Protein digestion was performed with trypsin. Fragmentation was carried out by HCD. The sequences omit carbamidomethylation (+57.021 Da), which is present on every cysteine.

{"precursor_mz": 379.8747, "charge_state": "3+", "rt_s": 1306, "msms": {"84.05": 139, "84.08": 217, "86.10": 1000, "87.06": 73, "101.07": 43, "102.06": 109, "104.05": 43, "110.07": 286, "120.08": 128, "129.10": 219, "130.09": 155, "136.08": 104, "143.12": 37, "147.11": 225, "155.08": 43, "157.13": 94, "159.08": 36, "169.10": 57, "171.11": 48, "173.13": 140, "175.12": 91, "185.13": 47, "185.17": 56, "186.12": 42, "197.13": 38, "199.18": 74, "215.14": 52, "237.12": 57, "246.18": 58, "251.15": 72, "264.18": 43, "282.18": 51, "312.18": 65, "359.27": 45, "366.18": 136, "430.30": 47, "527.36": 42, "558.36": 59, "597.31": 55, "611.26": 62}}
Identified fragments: immonium K-17 (84.08); immonium L/I (86.10); immonium N (87.06); immonium M (104.05); immonium H (110.07); y1-18 (129.10); y1-17 (130.09); y1 (147.11); internal-AL-28 (157.13); internal-PA (169.10); internal-AL (185.13); y2 (246.18); b2 (251.15); y5^2+ (264.18); internal-PAL (282.18); y3 (359.27); b3 (366.18); y4 (430.30); y5 (527.36); b5 (611.26)
Plausible peptides: {"LHDMNPALVK": 0.99}
Molecular formula: C50H84N14O14S
Error: +0.9 ppm
Bond coverage: 7 of 9
Precursor neutral mass: 1136.602 Da
Residues whose order the peaks leave open: L1-H2, M4-N5